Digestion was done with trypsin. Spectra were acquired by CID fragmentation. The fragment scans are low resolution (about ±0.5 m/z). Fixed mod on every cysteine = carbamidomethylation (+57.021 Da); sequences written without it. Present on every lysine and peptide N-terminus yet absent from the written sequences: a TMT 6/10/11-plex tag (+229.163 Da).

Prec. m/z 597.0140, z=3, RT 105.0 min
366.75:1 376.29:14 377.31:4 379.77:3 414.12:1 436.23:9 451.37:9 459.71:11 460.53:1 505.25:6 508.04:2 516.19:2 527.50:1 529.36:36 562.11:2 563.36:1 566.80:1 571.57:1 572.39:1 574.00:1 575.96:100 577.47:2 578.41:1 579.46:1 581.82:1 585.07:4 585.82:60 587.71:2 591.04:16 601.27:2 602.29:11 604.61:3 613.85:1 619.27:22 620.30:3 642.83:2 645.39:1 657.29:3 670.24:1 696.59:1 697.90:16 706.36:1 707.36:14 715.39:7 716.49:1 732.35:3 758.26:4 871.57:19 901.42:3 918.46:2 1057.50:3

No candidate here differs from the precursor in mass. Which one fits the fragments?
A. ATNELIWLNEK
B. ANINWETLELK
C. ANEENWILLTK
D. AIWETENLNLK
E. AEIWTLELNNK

Select A (ATNELIWLNEK). Ion matches (b and y): 13 for A, 3 for B, 1 for C, 3 for D and 2 for E.

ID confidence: 0.99
Peak annotations: 376.29 = y(1), 377.31 = y(1) isotope, 379.77 = b(5)++, 436.23 = b(6)++, 459.71 = y(5)++, 505.25 = y(2), 529.36 = b(7)++, 585.82 = b(8)++, 591.04 = parent-H2O+++, 602.29 = y(3)-NH3, 619.27 = y(3), 620.30 = y(3) isotope, 642.83 = b(9)++, 707.36 = b(10)++, 715.39 = y(4)-NH3, 716.49 = y(4)-NH3 isotope, 732.35 = y(4), 758.26 = b(5), 871.57 = b(6), 901.42 = y(5)-NH3, 918.46 = y(5), 1057.50 = b(7)